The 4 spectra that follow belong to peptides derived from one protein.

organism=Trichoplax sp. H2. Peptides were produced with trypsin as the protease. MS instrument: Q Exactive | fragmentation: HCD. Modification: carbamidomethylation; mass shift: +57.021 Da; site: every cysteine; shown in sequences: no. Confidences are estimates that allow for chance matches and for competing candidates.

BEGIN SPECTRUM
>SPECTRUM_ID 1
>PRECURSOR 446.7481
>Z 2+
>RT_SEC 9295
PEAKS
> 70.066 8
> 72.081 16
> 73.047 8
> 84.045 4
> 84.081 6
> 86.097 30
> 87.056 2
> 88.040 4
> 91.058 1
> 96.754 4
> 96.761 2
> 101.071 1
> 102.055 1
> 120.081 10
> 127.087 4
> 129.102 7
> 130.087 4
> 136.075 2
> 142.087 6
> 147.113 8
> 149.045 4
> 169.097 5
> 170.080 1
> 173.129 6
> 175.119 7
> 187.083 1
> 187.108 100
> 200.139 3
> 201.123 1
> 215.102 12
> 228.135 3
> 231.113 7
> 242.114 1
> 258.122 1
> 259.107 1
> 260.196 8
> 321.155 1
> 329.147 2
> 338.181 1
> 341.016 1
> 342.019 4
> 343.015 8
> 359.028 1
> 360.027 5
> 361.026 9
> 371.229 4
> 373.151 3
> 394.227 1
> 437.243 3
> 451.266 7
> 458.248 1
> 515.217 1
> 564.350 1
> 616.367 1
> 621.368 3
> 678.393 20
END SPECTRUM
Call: DVGGILYR (99%)
Assignments: 175.119 (y(1) +R), 338.181 (y(2) +Y), 451.266 (y(3) +L), 564.350 (y(4) +I), 621.368 (y(5) +G), 678.393 (y(6) +G), 215.102 (b(2) +DV), 329.147 (b(4) +GG), 321.155 (y(2)-NH3), 88.040 (a(1)), 187.108 (a(2)), 228.135 (internal GGI), 72.081 (imm. V), 86.097 (imm. L/I), 136.075 (imm. Y)

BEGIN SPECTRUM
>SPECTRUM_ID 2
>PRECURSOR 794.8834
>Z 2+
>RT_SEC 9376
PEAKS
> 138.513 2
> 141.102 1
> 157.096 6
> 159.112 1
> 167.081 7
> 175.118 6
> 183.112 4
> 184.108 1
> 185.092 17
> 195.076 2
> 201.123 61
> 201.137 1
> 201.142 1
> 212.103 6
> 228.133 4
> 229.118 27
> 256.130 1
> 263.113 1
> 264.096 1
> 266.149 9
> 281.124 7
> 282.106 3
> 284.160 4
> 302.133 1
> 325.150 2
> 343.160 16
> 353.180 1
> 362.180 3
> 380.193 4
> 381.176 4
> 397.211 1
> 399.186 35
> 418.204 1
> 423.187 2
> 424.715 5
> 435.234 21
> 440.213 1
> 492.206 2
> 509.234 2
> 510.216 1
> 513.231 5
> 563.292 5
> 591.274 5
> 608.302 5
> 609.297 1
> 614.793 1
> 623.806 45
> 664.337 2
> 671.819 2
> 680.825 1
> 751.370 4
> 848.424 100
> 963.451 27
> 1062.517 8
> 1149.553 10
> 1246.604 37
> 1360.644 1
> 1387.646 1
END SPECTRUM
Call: DLNPSVDPSTQPYR (99%)
Assignments: 175.118 (y(1) +R), 435.234 (y(3) +PY), 563.292 (y(4) +Q), 664.337 (y(5) +T), 751.370 (y(6) +S), 848.424 (y(7) +P), 424.715 (y(7)++), 963.451 (y(8) +D), 1062.517 (y(9) +V), 1149.553 (y(10) +S), 1246.604 (y(11) +P), 623.806 (y(11)++), 1360.644 (y(12) +N), 680.825 (y(12)++), 229.118 (b(2) +DL), 343.160 (b(3) +N), 440.213 (b(4) +P), 418.204 (y(3)-NH3), 671.819 (y(12)-H2O++), 325.150 (b(3)-H2O), 423.187 (b(4)-NH3), 509.234 (b(5)-H2O), 510.216 (b(5)-NH3), 608.302 (b(6)-H2O), 201.123 (a(2)), 157.096 (internal PS-CO), 167.081 (internal PS-H2O), 184.108 (internal NP-CO), 185.092 (internal PS), 212.103 (internal NP), 228.133 (internal LN), 266.149 (internal PSV-H2O), 284.160 (internal PSV), 302.133 (internal SVD), 399.186 (internal PSVD)

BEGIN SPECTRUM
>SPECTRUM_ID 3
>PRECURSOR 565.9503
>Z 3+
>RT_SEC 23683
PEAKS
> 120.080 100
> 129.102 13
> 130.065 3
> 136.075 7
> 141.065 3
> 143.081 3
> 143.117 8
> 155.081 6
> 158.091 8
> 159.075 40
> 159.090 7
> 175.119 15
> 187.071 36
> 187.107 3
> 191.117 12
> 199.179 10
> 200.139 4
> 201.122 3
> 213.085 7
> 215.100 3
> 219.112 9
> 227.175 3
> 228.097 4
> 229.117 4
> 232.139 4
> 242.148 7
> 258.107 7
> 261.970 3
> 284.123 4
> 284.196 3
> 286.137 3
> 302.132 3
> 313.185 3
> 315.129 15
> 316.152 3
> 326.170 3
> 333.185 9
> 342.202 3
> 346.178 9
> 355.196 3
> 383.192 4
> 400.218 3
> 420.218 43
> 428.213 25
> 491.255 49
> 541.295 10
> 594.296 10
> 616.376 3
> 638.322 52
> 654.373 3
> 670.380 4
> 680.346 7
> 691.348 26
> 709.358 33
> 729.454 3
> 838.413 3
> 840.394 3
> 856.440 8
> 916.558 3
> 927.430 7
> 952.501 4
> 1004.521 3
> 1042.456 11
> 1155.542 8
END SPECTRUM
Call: DAAGLILDSMAFASTGR (99%)
Assignments: 175.119 (y(1) +R), 232.139 (y(2) +G), 333.185 (y(3) +T), 420.218 (y(4) +S), 491.255 (y(5) +A), 638.322 (y(6) +F), 709.358 (y(7) +A), 840.394 (y(8) +M), 927.430 (y(9) +S), 1042.456 (y(10) +D), 1155.542 (y(11) +L), 187.071 (b(2) +DA), 258.107 (b(3) +A), 315.129 (b(4) +G), 428.213 (b(5) +L), 541.295 (b(6) +I), 654.373 (b(7) +L), 856.440 (b(9) +DS), 158.091 (y(1)-NH3), 346.178 (y(7)-H2O++), 159.075 (a(2)), 400.218 (a(5)), 143.081 (internal AA), 191.117 (internal AF-CO), 199.179 (internal LI-CO), 201.122 (internal LD-CO), 219.112 (internal AF), 227.175 (internal LI), 229.117 (internal LD), 242.148 (internal AGL), 284.196 (internal GLI), 313.185 (internal AAGL), 342.202 (internal ILD), 120.080 (imm. F)

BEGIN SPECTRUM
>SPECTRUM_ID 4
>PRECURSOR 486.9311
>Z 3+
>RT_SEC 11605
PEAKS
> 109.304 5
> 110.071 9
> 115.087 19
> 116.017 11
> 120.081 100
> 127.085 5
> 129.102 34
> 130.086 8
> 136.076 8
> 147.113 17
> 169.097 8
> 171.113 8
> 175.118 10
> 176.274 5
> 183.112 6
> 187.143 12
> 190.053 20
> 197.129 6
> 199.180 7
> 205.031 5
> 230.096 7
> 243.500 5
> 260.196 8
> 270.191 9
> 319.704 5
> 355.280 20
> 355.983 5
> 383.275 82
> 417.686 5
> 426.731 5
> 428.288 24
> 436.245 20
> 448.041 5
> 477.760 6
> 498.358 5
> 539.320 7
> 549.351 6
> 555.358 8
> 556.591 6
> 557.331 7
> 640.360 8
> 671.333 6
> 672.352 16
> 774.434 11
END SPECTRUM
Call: RIIPCFDEPALK (99%)
Assignments: 147.113 (y(1) +K), 260.196 (y(2) +L), 428.288 (y(4) +PA), 557.331 (y(5) +E), 672.352 (y(6) +D), 270.191 (b(2) +RI), 383.275 (b(3) +I), 640.360 (b(5) +PC), 129.102 (y(1)-H2O), 130.086 (y(1)-NH3), 539.320 (y(5)-H2O), 127.085 (b(2)-NH3++), 355.280 (a(3)), 169.097 (internal PA), 120.081 (imm. F)

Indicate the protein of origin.
Aminopeptidase (TRIADDRAFT_63531, B3RHX6, Trichoplax adhaerens).

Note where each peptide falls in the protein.
RIIPCFDEPALK (260-271), DVGGILYR (332-339), DLNPSVDPSTQPYR (598-611), DAAGLILDSMAFASTGR (692-708).

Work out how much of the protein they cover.
The covered part amounts to 51 of 991 residues (5%).